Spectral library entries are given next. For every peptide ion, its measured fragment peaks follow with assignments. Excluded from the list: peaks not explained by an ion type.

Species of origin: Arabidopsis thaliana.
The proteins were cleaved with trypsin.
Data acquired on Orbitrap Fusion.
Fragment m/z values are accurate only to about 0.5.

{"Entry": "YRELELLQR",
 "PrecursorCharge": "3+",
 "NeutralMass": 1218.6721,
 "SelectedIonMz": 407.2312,
 "mass": [416.3, 303.1, 691.4, 529.3, 449.2, 175.1, 562.3, 286.2, 136.1, 692.3, 417.2, 530.4, 563.3, 658.5, 804.4, 320.2, 421.2, 450.1, 225.1, 158.1, 805.4],
 "h": [100, 83, 76, 61, 43, 41, 39, 37, 33, 32, 24, 19, 16, 14, 14, 14, 13, 11, 10, 7, 6],
 "assignment": ["y3", "y2", "b5", "y4", "b3", "y1", "b4", "y2-NH3", "Y immonium", "b5 M+1", "y3 M+1", "y4 M+1", "b4 M+1", "y5", "b6", "b2", "a3", "b3 M+1", "b3^2+", "y1-NH3", "b6 M+1"]}
Certainty: firm, 99%

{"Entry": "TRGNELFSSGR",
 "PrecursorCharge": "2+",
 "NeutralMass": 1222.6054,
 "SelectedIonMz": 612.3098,
 "mass": [966.5, 553.3, 241.1, 603.3, 666.4, 558.3, 818.5, 175.1, 671.3, 258.1, 905.5, 406.2, 120.1, 302.1, 215.1, 1049.6, 389.2, 819.5, 795.4, 319.1, 909.5, 949.5, 672.3, 301.1, 790.4, 992.5, 429.2, 948.4, 232.2, 1105.5, 910.3, 906.4, 412.2, 1021.6, 887.4, 993.5, 214.2],
 "h": [100, 64, 60, 55, 47, 46, 37, 35, 27, 25, 24, 24, 24, 22, 22, 21, 17, 16, 15, 14, 13, 12, 11, 11, 11, 10, 8, 8, 8, 8, 8, 8, 7, 7, 7, 6, 6],
 "assignment": ["y9", "y5", "b2-NH3", "parent-H2O^2+", "y6", "b5", "b7", "y1", "b6", "b2", "b8", "y4", "F immonium", "y3-NH3", "y2-NH3", "b10", "y4-NH3", "b7 M+1", "y7", "y3", "y8", "y9-NH3", "b6 M+1", "y3-H2O", "a7", "b9", "b4", "y9-H2O", "y2", "y10-NH3", "y8 M+1", "b8 M+1", "b4-NH3", "a10", "b8-H2O", "b9 M+1", "y2-H2O"]}
Certainty: firm, 99%